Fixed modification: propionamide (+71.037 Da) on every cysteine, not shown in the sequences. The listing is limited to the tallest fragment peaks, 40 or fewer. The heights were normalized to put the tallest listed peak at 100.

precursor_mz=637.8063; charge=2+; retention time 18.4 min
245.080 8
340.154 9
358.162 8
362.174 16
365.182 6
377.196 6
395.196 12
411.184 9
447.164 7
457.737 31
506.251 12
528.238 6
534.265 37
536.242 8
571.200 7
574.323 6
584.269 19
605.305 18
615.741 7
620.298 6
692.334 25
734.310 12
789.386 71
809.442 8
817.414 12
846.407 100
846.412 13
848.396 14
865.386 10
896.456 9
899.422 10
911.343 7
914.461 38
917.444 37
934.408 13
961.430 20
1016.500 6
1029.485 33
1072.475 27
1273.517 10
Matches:
1) EDLAGPSAGSGSAR, 99%
PTMs: none; Precursor mass error: +6.4 ppm; Matched intensity: 47%; Bonds covered: 7 of 13; Organism: Homo sapiens; Observed mass: 1273.598 Da
Marked peaks:
* 534.265 = y6
* 605.305 = y7
* 692.334 = y8
* 789.386 = y9
* 395.196 = y9++
* 846.407 = y10
* 917.444 = y11
* 245.080 = b2
* 358.162 = b3
* 340.154 = b3-H2O
* 411.184 = b4-H2O

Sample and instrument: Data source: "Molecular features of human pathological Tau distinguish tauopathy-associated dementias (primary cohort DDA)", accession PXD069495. Biological source: Homo sapiens. Sample details: material: cerebral cortex; clinical group: chronic traumatic encephalopathy; extract: sarkosyl-insoluble fraction. Protein cleavage by trypsin. Instrument of acquisition: timsTOF Pro.